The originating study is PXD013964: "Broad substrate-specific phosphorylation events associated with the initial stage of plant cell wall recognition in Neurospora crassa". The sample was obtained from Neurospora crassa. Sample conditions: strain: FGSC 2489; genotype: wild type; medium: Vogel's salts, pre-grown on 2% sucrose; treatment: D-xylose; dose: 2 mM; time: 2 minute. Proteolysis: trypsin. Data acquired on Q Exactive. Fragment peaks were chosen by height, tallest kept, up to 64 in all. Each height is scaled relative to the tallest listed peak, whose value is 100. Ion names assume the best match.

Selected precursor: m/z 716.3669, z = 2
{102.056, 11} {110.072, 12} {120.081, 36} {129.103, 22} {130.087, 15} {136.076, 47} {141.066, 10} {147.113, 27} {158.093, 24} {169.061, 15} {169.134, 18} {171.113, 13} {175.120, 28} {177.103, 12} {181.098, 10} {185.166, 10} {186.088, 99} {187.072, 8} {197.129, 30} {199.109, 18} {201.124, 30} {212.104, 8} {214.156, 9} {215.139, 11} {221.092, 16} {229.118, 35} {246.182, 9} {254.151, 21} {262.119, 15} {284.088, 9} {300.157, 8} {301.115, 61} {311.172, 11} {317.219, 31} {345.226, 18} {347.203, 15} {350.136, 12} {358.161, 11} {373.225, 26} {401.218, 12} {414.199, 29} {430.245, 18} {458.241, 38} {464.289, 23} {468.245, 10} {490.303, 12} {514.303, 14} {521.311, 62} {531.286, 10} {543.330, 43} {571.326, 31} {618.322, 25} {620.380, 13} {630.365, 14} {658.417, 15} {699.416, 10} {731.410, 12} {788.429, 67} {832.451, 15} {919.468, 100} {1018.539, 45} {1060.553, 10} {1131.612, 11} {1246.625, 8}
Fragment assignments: 102.056 [imm(E)], 158.093 [a_2], 169.061 [b_2-NH3], 175.120 [y_1], 186.088 [b_2], 284.088 [b_3-NH3], 300.157 [ADL internal], 301.115 [b_3], 345.226 [y_3], 414.199 [b_4], 531.286 [y_5], 618.322 [y_6], 731.410 [y_7], 788.429 [y_8], 919.468 [y_9], 1018.539 [y_10], 1131.612 [y_11]
Ranked matches:
1. NADLVMGLSGEAVR (99%)
Modifications: none | Error: +0.3 ppm | Explained intensity: 39% | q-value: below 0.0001 | Source protein: 5-oxoprolinase (NCU04569, V5INS7) | Taxon: Neurospora crassa